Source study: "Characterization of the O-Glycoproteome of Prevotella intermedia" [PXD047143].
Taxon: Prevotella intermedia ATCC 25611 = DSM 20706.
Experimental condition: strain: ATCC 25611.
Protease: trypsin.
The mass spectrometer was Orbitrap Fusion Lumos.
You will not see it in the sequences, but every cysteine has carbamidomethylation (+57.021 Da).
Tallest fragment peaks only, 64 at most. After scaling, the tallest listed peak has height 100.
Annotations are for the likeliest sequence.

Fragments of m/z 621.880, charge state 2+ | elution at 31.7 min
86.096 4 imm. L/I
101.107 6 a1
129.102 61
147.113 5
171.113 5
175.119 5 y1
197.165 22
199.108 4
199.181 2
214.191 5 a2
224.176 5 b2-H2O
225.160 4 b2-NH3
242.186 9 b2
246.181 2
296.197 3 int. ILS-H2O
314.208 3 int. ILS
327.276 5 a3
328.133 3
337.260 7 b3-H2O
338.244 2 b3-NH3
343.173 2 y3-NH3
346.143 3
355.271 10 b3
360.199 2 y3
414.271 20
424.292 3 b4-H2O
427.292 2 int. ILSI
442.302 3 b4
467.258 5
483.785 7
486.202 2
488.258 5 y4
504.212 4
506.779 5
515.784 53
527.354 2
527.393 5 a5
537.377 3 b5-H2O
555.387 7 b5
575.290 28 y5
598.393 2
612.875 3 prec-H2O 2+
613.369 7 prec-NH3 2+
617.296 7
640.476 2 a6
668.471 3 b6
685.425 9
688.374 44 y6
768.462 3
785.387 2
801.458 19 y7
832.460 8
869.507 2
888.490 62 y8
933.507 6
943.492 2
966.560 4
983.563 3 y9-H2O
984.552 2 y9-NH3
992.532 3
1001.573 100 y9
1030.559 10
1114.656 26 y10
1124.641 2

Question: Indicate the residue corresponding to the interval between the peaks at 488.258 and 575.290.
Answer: With a residue mass of 87.032, serine (S) matches the gap of 87.032.

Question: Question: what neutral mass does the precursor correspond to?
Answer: (m/z − 1.00728) × 2 = 1241.745 Da.

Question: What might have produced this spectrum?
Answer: KILSILSQNAR (confidence 99%)
Likely also present: GGVPTM[Oxidation]SAIPAVK (2+), giving 147.113 y1, 246.181 y2, 414.271 y4, 527.354 y5, 598.393 y6, 685.425 y7, 832.460 y8, 933.507 y9, 1030.559 y10